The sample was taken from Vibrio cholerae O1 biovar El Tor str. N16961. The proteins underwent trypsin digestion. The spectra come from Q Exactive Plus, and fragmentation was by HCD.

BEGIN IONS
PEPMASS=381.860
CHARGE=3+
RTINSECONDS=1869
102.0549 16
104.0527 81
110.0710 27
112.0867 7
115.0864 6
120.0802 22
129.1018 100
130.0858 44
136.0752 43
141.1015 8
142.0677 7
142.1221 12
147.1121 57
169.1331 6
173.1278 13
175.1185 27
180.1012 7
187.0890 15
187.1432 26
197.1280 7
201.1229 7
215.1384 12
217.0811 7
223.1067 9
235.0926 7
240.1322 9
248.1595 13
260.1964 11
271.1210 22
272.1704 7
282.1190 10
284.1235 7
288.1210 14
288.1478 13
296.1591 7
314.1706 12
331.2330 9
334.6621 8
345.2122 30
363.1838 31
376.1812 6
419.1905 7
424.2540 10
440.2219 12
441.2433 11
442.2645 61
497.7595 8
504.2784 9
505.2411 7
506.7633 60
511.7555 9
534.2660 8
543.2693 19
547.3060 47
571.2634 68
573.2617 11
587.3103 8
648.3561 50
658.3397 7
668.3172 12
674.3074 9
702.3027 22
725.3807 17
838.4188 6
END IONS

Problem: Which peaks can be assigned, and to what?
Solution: y1 at 147.1121, y2 at 248.1595, y3 at 345.2122, y4 at 442.2645, y7 at 725.3807, y8^2+ at 441.2433, y9^2+ at 506.7633, b3 at 419.1905, b5 at 573.2617, b6 at 702.3027, y1-H2O at 129.1018, y1-NH3 at 130.0858, y4-H2O at 424.2540, y9-H2O^2+ at 497.7595, a2 at 235.0926, a6 at 674.3074, parent-NH3^3+ at 376.1812, int. PGE at 284.1235, int. PPT at 296.1591, int. RPGE at 440.2219, E immonium at 102.0549, M immonium at 104.0527, R-NH3 immonium at 112.0867

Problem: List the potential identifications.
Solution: MMRPGEPPTK (firm, 99%)

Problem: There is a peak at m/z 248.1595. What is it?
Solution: The peak at m/z 248.1595 is the ion y2, which here means the last 2 residues (TK), charge 1+.

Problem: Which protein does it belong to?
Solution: DNA-directed RNA polymerase subunit beta (rpoB, Q9KV30), residues 369 to 378.

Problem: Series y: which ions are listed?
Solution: y1, y2, y3, y4, y7, y8 and y9.